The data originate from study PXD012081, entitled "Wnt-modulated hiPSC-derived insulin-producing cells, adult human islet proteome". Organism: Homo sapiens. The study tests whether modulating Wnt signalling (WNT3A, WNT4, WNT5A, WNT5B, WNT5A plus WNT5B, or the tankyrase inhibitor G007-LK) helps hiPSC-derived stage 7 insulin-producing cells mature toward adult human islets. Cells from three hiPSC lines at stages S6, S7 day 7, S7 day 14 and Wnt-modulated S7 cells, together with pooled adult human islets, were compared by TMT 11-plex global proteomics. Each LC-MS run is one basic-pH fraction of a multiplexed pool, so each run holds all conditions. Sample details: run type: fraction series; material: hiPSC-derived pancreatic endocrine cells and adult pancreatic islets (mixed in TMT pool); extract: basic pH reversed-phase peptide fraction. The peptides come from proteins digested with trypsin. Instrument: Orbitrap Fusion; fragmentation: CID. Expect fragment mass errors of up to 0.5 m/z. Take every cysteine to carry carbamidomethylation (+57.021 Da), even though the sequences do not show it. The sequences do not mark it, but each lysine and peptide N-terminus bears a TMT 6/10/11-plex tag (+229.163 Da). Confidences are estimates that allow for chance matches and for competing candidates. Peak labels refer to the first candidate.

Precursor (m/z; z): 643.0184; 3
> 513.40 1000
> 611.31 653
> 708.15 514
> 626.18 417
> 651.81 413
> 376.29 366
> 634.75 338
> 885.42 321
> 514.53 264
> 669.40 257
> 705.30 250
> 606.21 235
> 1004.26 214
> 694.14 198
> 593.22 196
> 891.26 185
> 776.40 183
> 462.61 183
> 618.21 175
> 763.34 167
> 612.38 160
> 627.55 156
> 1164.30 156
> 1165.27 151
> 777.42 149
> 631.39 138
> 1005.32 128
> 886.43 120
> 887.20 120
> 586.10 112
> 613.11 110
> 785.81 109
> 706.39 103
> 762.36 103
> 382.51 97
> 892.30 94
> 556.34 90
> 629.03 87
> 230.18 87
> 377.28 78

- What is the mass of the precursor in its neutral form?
  1926.033 Da, where the mass equals 3 times (m/z − 1.00728).

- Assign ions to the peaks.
  376.29 y1; 513.40 y2; 626.18 y3; 763.34 y4; 462.61 y5^2+; 785.81 y10^2+; 705.30 b4; 891.26 b5; 1004.26 b6; 1164.30 b7; 651.81 b8^2+; 708.15 b9^2+; 776.40 b10^2+ or y10-H2O^2+; 377.28 y1 isotope; 514.53 y2 isotope; 706.39 b4 isotope; 892.30 b5 isotope; 1005.32 b6 isotope

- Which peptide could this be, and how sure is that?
  QFAEWICHLHK (near certain)

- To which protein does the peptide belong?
  Exosome RNA helicase MTR4 (MTREX, P42285), residues 291 to 301.

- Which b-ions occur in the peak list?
  b4, b5, b6, b7, b8 and b9.

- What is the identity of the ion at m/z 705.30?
  m/z 705.30 corresponds to b4, i.e. the first 4 residues (QFAE), charge 1+.